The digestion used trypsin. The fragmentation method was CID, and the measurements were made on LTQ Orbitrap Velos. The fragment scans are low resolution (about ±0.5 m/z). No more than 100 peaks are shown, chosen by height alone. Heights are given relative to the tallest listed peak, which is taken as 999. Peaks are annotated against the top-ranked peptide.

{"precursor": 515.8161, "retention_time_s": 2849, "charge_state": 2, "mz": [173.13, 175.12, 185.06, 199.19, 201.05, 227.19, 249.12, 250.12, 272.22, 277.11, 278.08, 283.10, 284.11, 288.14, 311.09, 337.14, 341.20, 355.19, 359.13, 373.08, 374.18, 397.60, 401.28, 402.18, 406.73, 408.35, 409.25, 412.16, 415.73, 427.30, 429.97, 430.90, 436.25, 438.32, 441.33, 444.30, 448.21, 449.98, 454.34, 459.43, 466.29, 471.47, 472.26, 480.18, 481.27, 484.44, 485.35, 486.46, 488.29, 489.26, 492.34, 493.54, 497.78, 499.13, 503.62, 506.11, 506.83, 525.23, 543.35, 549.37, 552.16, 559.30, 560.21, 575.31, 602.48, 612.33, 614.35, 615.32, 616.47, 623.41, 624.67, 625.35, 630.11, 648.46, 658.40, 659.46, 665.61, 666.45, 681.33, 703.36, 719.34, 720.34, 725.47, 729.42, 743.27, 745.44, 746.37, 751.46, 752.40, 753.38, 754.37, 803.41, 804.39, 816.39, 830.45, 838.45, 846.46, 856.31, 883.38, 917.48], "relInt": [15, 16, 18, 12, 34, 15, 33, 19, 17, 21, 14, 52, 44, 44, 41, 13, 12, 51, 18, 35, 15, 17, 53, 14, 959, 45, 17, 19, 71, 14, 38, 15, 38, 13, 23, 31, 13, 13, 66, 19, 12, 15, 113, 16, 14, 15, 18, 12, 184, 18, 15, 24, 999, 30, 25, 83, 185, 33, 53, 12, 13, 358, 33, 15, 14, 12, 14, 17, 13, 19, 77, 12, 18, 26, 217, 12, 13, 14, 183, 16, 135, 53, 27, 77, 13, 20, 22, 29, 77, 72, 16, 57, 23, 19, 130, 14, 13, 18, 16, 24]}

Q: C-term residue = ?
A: Residue: arginine (R).

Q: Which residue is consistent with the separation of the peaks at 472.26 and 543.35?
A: The distance between the peaks is 71.09, which fits the residue mass of alanine (A), 71.04.

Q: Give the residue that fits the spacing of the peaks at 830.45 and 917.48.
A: The step is 87.03; serine (S) has residue mass 87.03 and matches it.

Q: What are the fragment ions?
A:
201.05	b2
288.14	y2
355.19	b4-H2O
373.08	b4
401.28	y3
402.18	y3 13C
406.73	y8-H2O^2
415.73	y8^2
444.30	a5
454.34	b5-H2O
472.26	b5
488.29	y4
489.26	y4 13C
506.83	precursor-H2O^2
525.23	b6-H2O
543.35	b6
559.30	y5
560.21	y5 13C
658.40	y6
659.46	y6 13C
725.47	b8-H2O
729.42	y7
830.45	y8
917.48	y9

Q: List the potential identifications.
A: LSTAVASILR
Chance of being right: 99%

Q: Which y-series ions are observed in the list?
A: y2, y3, y4, y5, y6, y7, y8 and y9.